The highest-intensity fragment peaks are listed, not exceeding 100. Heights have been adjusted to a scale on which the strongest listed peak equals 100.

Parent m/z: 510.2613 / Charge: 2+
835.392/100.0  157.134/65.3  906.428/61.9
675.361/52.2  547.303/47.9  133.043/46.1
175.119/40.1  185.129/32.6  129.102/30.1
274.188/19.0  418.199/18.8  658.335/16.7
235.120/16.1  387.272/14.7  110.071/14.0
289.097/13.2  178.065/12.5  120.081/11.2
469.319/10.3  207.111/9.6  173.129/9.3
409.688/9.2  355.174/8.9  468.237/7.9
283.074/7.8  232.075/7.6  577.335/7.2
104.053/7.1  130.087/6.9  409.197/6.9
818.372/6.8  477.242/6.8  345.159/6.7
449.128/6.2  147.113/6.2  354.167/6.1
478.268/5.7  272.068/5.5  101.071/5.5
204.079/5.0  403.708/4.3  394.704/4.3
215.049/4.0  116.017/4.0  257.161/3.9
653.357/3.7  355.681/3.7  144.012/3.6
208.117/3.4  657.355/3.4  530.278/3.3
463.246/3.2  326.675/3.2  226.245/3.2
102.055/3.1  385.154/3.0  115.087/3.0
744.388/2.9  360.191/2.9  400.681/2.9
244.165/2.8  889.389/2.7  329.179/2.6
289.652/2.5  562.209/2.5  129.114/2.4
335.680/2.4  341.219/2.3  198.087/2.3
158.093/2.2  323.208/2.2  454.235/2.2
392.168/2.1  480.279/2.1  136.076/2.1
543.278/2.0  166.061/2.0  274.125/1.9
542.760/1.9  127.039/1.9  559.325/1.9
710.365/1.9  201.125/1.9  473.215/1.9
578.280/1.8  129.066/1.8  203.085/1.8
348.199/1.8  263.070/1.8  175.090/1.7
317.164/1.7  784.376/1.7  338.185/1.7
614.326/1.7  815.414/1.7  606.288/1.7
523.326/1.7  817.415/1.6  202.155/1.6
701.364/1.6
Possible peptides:
1. LAC[Carbamidomethyl]QC[Carbamidomethyl]LVR: 99%
Chemical formula: C41H74N14O12S2; Precursor mass error: +2.8 ppm; Bond coverage: 7 of 7; Observed mass: 1018.508 Da; Cleavage: one end was not made by the enzyme; Residues the ladder does not order: none
Fragment assignments: 101.071 is immonium Q; 129.114 is immonium R; 133.043 is immonium C(cam); 157.134 is a2; 158.093 is y1-NH3; 175.119 is y1; 185.129 is b2; 204.079 is int AC[Carbamidomethyl]-CO; 232.075 is int AC[Carbamidomethyl]; 257.161 is y2-NH3; 274.188 is y2; 289.097 is int C[Carbamidomethyl]Q; 317.164 is a3; 338.185 is y5^2; 345.159 is b3; 387.272 is y3; 409.688 is y6-NH3^2; 418.199 is y6^2; 449.128 is int C[Carbamidomethyl]QC[Carbamidomethyl]; 473.215 is b4; 530.278 is y4-NH3; 547.303 is y4; 562.209 is int C[Carbamidomethyl]QC[Carbamidomethyl]L; 658.335 is y5-NH3; 675.361 is y5; 818.372 is y6-NH3; 835.392 is y6; 906.428 is y7

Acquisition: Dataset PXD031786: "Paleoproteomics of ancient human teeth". The biological material was derived from Homo sapiens. Conditions of this sample: material: ancient tooth. The peptides result from digestion with trypsin. The spectra were recorded on Orbitrap Exploris 480.